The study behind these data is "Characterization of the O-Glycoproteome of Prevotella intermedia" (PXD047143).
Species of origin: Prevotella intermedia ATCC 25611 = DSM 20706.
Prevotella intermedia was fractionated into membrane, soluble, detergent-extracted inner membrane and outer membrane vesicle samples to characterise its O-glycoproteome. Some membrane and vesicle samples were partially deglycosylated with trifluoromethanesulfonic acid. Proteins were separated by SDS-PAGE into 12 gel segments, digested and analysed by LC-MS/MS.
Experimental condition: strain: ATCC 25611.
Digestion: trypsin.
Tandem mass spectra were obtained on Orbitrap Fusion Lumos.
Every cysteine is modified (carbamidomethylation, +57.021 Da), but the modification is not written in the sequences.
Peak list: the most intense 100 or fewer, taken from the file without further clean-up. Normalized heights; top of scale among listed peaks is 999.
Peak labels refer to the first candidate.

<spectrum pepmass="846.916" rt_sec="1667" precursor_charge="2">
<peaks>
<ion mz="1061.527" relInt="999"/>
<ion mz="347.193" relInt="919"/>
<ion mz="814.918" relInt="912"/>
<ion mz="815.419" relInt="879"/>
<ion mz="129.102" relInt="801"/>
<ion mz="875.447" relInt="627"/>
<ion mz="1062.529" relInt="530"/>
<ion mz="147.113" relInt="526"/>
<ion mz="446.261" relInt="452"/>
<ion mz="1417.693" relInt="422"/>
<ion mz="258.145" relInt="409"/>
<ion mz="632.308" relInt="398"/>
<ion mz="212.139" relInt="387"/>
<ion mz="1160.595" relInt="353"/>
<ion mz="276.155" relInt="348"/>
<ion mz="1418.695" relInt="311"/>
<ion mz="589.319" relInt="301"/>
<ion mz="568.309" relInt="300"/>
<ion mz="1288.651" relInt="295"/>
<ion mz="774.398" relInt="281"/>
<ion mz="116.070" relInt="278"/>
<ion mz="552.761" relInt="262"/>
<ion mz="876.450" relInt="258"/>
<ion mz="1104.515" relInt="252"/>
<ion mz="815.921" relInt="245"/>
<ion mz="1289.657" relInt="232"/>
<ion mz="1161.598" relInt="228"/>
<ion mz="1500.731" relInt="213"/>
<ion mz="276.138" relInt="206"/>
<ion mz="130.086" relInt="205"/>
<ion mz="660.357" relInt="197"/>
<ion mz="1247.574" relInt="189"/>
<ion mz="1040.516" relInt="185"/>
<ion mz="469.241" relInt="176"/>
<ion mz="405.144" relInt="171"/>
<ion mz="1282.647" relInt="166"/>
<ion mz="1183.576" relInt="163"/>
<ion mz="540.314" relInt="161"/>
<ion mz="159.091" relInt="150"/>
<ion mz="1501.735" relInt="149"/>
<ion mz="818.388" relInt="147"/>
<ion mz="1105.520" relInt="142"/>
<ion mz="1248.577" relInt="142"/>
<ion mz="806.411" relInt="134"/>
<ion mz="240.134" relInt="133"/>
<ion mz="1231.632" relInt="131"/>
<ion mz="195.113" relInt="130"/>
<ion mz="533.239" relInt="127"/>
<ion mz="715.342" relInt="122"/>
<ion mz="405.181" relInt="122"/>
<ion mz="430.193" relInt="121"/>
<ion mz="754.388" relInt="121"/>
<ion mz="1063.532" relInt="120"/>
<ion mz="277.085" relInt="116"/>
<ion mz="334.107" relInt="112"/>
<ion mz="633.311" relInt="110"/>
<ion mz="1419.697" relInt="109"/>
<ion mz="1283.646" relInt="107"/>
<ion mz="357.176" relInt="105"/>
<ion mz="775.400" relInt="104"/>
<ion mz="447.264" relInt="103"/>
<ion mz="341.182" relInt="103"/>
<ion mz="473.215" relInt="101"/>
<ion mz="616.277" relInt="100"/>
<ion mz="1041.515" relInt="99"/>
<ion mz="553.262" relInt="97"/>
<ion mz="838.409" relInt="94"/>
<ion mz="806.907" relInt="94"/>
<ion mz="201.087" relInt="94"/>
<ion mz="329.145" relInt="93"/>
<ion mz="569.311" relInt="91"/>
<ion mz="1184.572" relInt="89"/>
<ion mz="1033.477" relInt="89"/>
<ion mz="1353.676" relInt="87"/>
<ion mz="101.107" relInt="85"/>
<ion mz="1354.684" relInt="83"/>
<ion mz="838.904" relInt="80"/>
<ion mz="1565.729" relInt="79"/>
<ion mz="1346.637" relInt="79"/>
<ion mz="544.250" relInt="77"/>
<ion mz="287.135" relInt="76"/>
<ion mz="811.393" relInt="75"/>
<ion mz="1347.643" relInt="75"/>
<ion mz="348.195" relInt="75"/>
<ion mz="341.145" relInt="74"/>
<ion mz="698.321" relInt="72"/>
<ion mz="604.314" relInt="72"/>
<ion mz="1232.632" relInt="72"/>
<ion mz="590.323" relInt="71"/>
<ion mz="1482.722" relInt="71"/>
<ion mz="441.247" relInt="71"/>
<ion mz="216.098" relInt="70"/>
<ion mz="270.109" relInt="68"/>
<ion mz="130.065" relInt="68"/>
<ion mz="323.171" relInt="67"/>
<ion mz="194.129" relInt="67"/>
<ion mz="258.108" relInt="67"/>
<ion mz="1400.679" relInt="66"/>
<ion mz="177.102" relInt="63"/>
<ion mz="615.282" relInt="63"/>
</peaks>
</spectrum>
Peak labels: y1 (147.11), y2 (276.16), y3 (347.19), y4 (446.26), y5 (589.32), y6 (660.36), y7 (774.40), y8 (875.45), y9 (1061.53), y10 (1160.60), y11 (1231.63), y12 (1288.65), b2 (276.14), b3 (405.18), b5 (533.24), b6 (632.31), b7 (818.39), b9 (1033.48), b10 (1104.52), b10^2+ (552.76), b11 (1247.57), b12 (1346.64), y1-18 (129.10), y1-17 (130.09), y2-18 (258.15), y14-64 (1500.73), b2-64 (212.14), b3-64 (341.18), b5-64 (469.24), b6-64 (568.31), b6-17 (615.28), b7-64 (754.39), b10-64 (1040.52), b10-17^2+ (544.25), b11-64 (1183.58), b12-64 (1282.65), b13-64 (1353.68), b14-64 (1482.72), a1 (101.11), a6 (604.31), precursor-64^2+ (814.92), precursor-17^2+ (838.41), internal AE (201.09), internal TN (216.10), internal EGA (258.11), internal M(ox)E (277.09), internal TNA (287.14), internal NAE(me) (329.15), internal M(ox)EG (334.11), internal EGAV (357.18), internal M(ox)EGA (405.14), internal TNAE(me) (430.19), internal WTNA (473.22), W immonium (159.09), y3 isotope (348.20), y4 isotope (447.26), b10^2+ isotope (553.26), b6-64 isotope (569.31), y5 isotope (590.32), b6 isotope (633.31), y7 isotope (775.40), precursor-64^2+ isotope (815.42), precursor-64^2+ 2nd isotope (815.92), precursor-17^2+ isotope (838.90), y8 isotope (876.45), b10-64 isotope (1041.52), y9 isotope (1062.53), y9 2nd isotope (1063.53), b10 isotope (1105.52), y10 isotope (1161.60), b11-64 isotope (1184.57), y11 isotope (1232.63), b11 isotope (1248.58), b12-64 isotope (1283.65), y12 isotope (1289.66), b12 isotope (1347.64), b13-64 isotope (1354.68), y14-64 isotope (1501.74)
Call: KM(ox)EGAVWTNAE(me)VAEK, fairly high, 90%
Mods: oxidation on M2 and methylation on E11
Bond coverage: 13 of 14
Precursor neutral mass: 1691.817 Da